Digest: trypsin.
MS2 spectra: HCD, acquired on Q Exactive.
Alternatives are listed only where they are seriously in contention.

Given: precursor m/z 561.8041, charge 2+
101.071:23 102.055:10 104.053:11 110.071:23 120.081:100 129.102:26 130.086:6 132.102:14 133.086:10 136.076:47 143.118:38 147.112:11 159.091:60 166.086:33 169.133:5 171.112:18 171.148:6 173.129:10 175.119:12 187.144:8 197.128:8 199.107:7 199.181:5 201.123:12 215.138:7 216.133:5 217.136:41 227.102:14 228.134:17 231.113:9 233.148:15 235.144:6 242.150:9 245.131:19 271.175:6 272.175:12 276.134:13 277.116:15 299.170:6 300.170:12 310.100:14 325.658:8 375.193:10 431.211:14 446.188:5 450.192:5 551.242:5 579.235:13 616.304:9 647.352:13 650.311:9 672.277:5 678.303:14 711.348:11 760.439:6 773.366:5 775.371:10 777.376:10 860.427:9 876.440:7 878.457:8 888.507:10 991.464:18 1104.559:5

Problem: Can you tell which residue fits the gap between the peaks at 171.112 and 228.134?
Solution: The difference is 57.022, which corresponds to glycine (G), residue mass 57.021.

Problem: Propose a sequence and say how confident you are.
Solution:
1. GIGAIFEM(+15.99)LR (98%)

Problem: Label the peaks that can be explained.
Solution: F immonium at 120.081, a2 at 143.118, b2 at 171.112, b3 at 228.134, y5-CH4SO at 647.352, y1 at 175.119, y5 at 711.348, M immonium at 104.053, E immonium at 102.055, int(IGA) at 242.150, y2-NH3 at 271.175, b4 at 299.170

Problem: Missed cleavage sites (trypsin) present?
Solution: None present.